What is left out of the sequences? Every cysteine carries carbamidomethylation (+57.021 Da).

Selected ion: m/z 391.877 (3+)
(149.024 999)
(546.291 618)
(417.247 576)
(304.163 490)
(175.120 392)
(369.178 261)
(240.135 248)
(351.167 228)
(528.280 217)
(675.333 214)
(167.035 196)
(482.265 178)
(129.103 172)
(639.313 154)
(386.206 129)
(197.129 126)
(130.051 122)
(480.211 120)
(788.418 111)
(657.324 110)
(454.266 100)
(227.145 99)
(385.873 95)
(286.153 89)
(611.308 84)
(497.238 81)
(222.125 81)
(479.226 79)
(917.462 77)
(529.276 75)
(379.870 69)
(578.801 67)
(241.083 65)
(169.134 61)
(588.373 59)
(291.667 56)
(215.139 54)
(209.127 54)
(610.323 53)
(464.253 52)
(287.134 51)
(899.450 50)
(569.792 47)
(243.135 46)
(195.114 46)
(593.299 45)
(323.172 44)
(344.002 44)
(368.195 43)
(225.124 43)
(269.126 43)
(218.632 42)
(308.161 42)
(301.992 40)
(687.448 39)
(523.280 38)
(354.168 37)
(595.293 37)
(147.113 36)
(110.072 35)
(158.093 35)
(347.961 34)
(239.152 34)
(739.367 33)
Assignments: y1+ at 175.120; y2+ at 304.163; y3+ at 417.247; y3++ at 209.127; y4+ at 546.291; y5+ at 675.333; y6+ at 788.418; y7+ at 917.462; y8++ at 523.280; b3+ at 386.206; y1-NH3+ at 158.093; y2-H2O+ at 286.153; y2-NH3+ at 287.134; y4-H2O+ at 528.280; y5-H2O+ at 657.324; y7-H2O+ at 899.450; b2-H2O+ at 239.152; b2-NH3+ at 240.135; b3-H2O+ at 368.195; b3-NH3+ at 369.178; b4-NH3+ at 482.265; b5-H2O+ at 610.323; b5-NH3+ at 611.308; b6-H2O+ at 739.367; p-H2O+++ at 385.873; internal EL-CO at 215.139; internal EL-H2O at 225.124; internal EL at 243.135
Candidate: QKELEELER
Confidence in the match: 99%
Modifications: none
Molecular formula: C49H84N14O19
Matched intensity: 55%
Measured neutral mass: 1172.609 Da

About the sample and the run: The specimen is from Homo sapiens. The digestion used trypsin. Fragmentation was done with HCD.